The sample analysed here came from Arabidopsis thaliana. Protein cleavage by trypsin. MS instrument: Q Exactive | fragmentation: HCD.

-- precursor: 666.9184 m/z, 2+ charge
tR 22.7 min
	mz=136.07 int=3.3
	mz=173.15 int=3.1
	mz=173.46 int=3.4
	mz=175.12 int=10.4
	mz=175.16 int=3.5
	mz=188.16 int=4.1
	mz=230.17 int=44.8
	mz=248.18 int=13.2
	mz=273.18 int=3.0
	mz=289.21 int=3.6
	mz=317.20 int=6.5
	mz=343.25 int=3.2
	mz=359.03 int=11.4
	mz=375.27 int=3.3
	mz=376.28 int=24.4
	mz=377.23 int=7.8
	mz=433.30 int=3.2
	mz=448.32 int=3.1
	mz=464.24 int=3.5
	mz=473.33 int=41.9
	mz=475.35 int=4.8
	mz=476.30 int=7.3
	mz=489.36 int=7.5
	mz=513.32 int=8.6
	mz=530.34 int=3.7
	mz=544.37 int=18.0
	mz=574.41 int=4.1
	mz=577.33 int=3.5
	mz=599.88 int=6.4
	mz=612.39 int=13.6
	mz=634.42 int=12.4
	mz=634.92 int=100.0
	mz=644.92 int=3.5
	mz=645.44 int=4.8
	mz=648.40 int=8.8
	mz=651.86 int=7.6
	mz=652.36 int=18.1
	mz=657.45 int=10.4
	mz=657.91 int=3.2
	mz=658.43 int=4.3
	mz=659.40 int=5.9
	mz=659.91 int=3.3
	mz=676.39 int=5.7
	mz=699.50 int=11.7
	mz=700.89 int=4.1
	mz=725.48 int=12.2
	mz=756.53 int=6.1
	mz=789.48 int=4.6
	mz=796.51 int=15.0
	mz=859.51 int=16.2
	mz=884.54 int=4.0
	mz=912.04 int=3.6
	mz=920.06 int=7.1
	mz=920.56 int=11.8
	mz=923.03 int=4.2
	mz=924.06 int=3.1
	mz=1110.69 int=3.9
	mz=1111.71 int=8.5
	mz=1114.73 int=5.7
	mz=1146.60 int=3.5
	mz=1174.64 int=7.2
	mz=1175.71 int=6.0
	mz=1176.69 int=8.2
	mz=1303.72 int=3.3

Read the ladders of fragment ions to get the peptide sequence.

Given a precursor m/z of 666.9184 and a charge of 2+, the neutral mass equals 1331.822 Da.

Reading the y ions from the C-terminus, with water plus a proton (19.018) as the start:
y1 376.28: +357.26 = K(+229.16)
y2 473.33: +97.05 = P
y3 544.37: +71.04 = A
y4 657.45: +113.08 = L/I
y5 756.53: +99.08 = V
Delta mass, final y ion to intact peptide (MH+): 576.30 = residues left unassigned

b series, N-terminal end first, starting from the mass of a proton (1.007):
b1 317.20: +316.19 = S with the terminal +229.16
b2 464.24: +147.04 = M(+15.99)
b3 577.33: +113.09 = L/I
b4 676.39: +99.06 = V
b5 789.48: +113.09 = L/I
Mass difference, last b ion to MH+ minus H2O: 525.34 = residues left unassigned

We match the spectrum to [+229.1629]-SM[+15.9949]LVLAPK[+229.1629], calculated mass 1331.825 Da. Caveat: nothing in these steps tells L from I.

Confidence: 99%
Peak assignments: 634.92 -> precursor-64^2+; 230.17 -> cleaved tag; 473.33 -> y2; 376.28 -> y1; 544.37 -> y3; 796.51 -> b6-64; 612.39 -> b4-64; 725.48 -> b5-64; 657.45 -> y4; 648.40 -> a4; 513.32 -> b3-64; 317.20 -> b1; 756.53 -> y5; 676.39 -> b4; 789.48 -> b5; 289.21 -> a1; 464.24 -> b2; 577.33 -> b3; 657.91 -> precursor-18^2+